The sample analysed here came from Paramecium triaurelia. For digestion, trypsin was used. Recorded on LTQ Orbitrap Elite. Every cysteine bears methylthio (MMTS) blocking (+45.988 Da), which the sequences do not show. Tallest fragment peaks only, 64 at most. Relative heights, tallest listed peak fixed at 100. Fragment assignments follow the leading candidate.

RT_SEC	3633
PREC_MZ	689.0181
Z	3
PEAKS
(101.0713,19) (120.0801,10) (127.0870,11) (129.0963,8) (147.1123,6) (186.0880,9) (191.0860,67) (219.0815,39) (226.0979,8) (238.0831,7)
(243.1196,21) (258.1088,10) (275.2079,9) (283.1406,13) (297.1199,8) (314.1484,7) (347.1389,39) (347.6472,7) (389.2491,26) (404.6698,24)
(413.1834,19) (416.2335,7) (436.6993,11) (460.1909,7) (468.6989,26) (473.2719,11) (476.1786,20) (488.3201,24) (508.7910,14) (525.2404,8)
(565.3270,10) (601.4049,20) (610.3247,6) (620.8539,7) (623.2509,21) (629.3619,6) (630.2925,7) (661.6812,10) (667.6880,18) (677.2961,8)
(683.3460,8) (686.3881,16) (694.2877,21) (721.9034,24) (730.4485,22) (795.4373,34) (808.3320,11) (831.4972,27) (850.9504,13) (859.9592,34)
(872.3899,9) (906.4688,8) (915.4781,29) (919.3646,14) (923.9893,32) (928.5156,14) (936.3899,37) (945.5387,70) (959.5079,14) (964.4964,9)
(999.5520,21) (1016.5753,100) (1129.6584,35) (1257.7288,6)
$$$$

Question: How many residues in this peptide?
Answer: It contains 18 residues.

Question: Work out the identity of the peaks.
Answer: [(101.07, "imm. Q"), (120.08, "imm. F"), (147.11, "y1"), (186.09, "int. AN"), (191.09, "a2"), (219.08, "b2"), (258.11, "int. QE"), (275.21, "y2"), (283.14, "b3-CH4SO"), (314.15, "int. ANQ"), (347.14, "b3"), (389.25, "y3"), (473.27, "y8^2+"), (476.18, "b4"), (488.32, "y4"), (508.79, "y9^2+"), (601.40, "y5"), (620.85, "y11-NH3^2+"), (623.25, "b5"), (629.36, "y11^2+"), (630.29, "b6-CH4SO"), (667.69, "p-CH4SO^3+"), (683.35, "p-NH3^3+"), (686.39, "y12^2+"), (694.29, "b6"), (721.90, "y13^2+"), (730.45, "y6"), (795.44, "y14^2+"), (808.33, "b7"), (831.50, "y7"), (850.95, "y15-H2O^2+"), (859.96, "y15^2+"), (872.39, "b8-CH4SO"), (915.48, "y16-NH3^2+"), (919.36, "b8-NH3"), (923.99, "y16^2+"), (928.52, "y8-NH3"), (936.39, "b8"), (945.54, "y8"), (959.51, "y17^2+"), (999.55, "y9-NH3"), (1016.58, "y9"), (1129.66, "y10"), (1257.73, "y11")]

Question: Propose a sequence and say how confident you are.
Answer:
- M(ox)AQEFANQLANTEIVNKK - 99%

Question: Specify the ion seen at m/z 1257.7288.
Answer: The signal at m/z 1257.7288 is annotated y11: the last 11 residues (QLANTEIVNKK), charge 1+.

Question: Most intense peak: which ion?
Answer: The signal at m/z 1016.5753 corresponds to y9, namely the last 9 residues (ANTEIVNKK), charge 1+.

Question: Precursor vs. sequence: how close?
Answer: theoretical_mz=689.0176; error=+0.7 ppm.